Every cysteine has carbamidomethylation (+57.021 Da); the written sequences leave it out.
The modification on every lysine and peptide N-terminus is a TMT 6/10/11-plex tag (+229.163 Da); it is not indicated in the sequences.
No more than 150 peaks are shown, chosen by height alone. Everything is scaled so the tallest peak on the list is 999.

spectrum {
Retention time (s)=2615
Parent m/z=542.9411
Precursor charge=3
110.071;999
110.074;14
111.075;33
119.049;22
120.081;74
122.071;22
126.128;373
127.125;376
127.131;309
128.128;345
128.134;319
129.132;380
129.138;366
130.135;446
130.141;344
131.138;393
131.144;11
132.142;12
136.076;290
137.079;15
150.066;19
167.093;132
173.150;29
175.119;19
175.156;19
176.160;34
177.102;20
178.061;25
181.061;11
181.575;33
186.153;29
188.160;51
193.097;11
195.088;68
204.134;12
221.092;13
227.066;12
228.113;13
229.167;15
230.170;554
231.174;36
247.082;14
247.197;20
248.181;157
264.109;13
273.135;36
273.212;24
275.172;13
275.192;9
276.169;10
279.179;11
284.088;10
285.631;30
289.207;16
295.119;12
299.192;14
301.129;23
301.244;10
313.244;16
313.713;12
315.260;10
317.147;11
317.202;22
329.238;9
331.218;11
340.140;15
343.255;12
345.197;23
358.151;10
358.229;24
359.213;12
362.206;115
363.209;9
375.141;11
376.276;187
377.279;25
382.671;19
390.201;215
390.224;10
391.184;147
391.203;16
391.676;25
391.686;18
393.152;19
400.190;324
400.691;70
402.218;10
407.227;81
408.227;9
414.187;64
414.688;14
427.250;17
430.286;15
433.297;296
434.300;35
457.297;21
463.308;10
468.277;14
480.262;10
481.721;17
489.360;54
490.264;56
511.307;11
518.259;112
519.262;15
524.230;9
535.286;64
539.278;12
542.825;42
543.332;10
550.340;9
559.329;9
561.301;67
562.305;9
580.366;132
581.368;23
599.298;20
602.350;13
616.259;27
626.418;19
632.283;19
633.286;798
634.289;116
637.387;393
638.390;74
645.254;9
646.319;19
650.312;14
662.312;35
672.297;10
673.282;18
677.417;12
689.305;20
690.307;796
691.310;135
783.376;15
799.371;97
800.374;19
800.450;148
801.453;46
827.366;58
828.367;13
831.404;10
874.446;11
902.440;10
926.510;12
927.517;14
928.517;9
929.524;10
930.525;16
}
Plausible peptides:
* CQDGHYGFGK (very strong)
Mods: only the fixed ones
Molecular formula: C66[13C]8H109N17[15N]2O20S
Theoretical neutral mass: 1625.8026 Da
Precursor mass error: -0.7 ppm
Backbone bonds with an ion: 9 of 9
Source protein: Multiple epidermal growth factor-like domains protein 9 (Megf9, Q8BH27)
Taxon: Mus musculus
Precursor neutral mass: 1625.801 Da
Residues the ladder does not order: none
Labelled peaks: imm H (110.071), imm H M+1 (111.075), imm F (120.081), reporter ion (126.128), reporter ion (127.125), reporter ion (127.131), reporter ion (128.128), reporter ion (128.134), reporter ion (129.132), reporter ion (129.138), reporter ion (130.135), reporter ion (130.141), reporter ion (131.138), reporter ion (131.144), reporter ion M+1 (132.142), imm Y (136.076), imm Y M+1 (137.079), int(GH-CO) (167.093), int(YG-CO) (193.097), int(GH) (195.088), int(YG) (221.092), tag ion (230.170), tag ion M+1 (231.174), int(HY-CO) (273.135), int(HY) (301.129), int(GHY) (358.151), a1 (362.206), a1 M+1 (363.209), y1 (376.276), y1 M+1 (377.279), b1 (390.201), b1 M+1 (391.203), b5 2+ (414.187), b5 2+ M+1 (414.688), y2 (433.297), y2 M+1 (434.300), a2 (490.264), b2 (518.259), b2 M+1 (519.262), b7 2+ (524.230), y3 (580.366), y3 M+1 (581.368), b3-NH3 (616.259), b3 (633.286), b3 M+1 (634.289), y4 (637.387), y4 M+1 (638.390), a4 (662.312), b4-H2O (672.297), b4-NH3 (673.282), b4 (690.307), b4 M+1 (691.310), a5 (799.371), a5 M+1 (800.374), y5 (800.450), y5 M+1 (801.453), b5 (827.366), b5 M+1 (828.367)

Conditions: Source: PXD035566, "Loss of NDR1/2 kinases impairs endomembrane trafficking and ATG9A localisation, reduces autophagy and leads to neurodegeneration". Derived from Mus musculus. Enzyme: trypsin. Acquisition details: instrument Orbitrap Eclipse, fragmentation HCD.